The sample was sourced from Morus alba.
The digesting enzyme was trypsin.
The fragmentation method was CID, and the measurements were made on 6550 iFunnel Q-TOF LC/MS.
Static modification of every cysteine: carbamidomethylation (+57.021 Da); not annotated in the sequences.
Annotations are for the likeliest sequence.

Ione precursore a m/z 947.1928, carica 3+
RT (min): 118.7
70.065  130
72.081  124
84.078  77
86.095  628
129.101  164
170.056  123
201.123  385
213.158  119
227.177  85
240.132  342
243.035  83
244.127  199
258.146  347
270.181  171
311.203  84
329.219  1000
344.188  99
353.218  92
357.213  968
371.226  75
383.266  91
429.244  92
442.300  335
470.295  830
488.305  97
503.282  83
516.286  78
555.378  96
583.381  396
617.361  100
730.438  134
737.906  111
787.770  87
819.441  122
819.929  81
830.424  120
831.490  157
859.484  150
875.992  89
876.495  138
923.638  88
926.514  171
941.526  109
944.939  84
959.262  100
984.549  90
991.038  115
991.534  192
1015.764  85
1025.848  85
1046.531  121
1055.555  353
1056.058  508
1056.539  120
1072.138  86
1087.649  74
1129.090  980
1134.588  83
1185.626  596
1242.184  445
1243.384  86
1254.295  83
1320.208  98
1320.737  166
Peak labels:
| m/z | ion |
|---|---|
| 70.065 | imm(P) |
| 72.081 | imm(V) |
| 86.095 | imm(L/I) |
| 129.101 | y1-H2O+ |
| 201.123 | b2+ |
| 213.158 | internal-VI |
| 227.177 | internal-IL |
| 240.132 | b3-H2O+ |
| 244.127 | internal-SGV |
| 258.146 | b3+ |
| 270.181 | internal-GVI |
| 329.219 | a4+ |
| 357.213 | b4+ |
| 383.266 | internal-GVIL |
| 442.300 | a5+ |
| 470.295 | b5+ |
| 488.305 | y4+ |
| 503.282 | internal-ILFE |
| 583.381 | b6+ |
| 730.438 | b7+ |
| 737.906 | y14++ |
| 819.441 | y15++ |
| 831.490 | y7+ |
| 859.484 | b8+ |
| 875.992 | y16++ |
| 876.495 | y16++ M+1 |
| 926.514 | y17++ |
| 941.526 | precursor-NH3+++ |
| 991.038 | y18++ |
| 991.534 | y18++ M+1 |
| 1046.531 | y19-H2O++ |
| 1055.555 | y19++ |
| 1056.058 | y19++ M+1 |
| 1087.649 | y10+ |
| 1129.090 | y20++ |
| 1185.626 | y21++ |
| 1242.184 | y22++ |
| 1320.208 | y24++ |
Hits:
  LSGVILFEETLYQSTAAGKPFVEVLK, 99%
Formula: C133H211N29O39; Theoretical neutral mass: 2838.5419 Da; Intensity explained: 82%; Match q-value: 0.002